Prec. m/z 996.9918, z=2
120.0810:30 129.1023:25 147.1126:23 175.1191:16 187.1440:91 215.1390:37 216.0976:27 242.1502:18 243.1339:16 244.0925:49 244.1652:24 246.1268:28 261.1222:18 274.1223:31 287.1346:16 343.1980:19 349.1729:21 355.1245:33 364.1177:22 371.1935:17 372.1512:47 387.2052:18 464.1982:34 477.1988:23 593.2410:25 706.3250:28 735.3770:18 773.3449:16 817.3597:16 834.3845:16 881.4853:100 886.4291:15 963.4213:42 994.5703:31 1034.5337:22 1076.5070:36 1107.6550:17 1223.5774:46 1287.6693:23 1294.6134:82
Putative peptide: TIQDQIAFIEQLEDSDK
Confidence in the match: 99%
Molecular formula: C86H137N21O33; Calculated mass: 1991.9688 Da; Error: +0.1 ppm; Intensity explained: 61%; Bond coverage: 12 of 16; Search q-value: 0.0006; Precursor neutral mass: 1991.969 Da; Residues the ladder does not order: T1-I2, D4-I6, S15-D16
Matched peaks: imm(F) = 120.0810; y1-H2O = 129.1023; y1 = 147.1126; a2 = 187.1440; b2 = 215.1390; int QD-CO = 216.0976; int IQ = 242.1502; int IE = 243.1339; int QD = 244.0925; b3 = 343.1980; y3 = 349.1729; int IEQ = 371.1935; int QDQ = 372.1512; y4 = 464.1982; y5 = 593.2410; y6 = 706.3250; y7-NH3 = 817.3597; y7 = 834.3845; y8 = 963.4213; y9 = 1076.5070; y10 = 1223.5774; y11 = 1294.6134

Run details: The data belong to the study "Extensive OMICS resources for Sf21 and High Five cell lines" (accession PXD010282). Organisms in this study: Spodoptera frugiperda and Trichoplusia ni. Sample conditions: strain: Sf21; material: cells; extract: tryptic peptides, high pH reversed-phase prefractionated; method: MaxQuant Andromeda peak list, HCD FTMS. Cleaved with trypsin. Note that fragments of known charge are reported as if singly charged.